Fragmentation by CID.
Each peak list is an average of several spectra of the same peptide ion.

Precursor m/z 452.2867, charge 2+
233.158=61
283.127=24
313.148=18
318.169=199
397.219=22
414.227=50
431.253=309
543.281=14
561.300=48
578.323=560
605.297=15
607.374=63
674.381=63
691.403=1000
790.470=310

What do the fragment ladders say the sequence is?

Precursor m/z 452.2867, charge 2+, neutral mass 902.559 Da.

y ions: C-terminus first, starting mass water plus a proton (19.018):
y 318.169: +299.151 = a gap consistent with L/I + W
y 431.253: +113.084 = L/I
y 578.323: +147.070 = F
y 691.403: +113.080 = L/I
y 790.470: +99.067 = V
Remaining mass between the last y ion and MH+: 113.10 = L/I

Combined: LVLFL[gap 299.151]. These steps give only the mass of each gap. L is written for L/I.

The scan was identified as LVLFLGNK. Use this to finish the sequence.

299.151: GNK, 299.159 by calculation
Total: 902.559 Da calculated, 902.559 Da from the precursor.

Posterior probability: 99%
What each peak is: y3 318.169, y4 431.253, y5 578.323, y6 691.403, y7 790.470, y4-NH3 414.227, y5-NH3 561.300, y6-NH3 674.381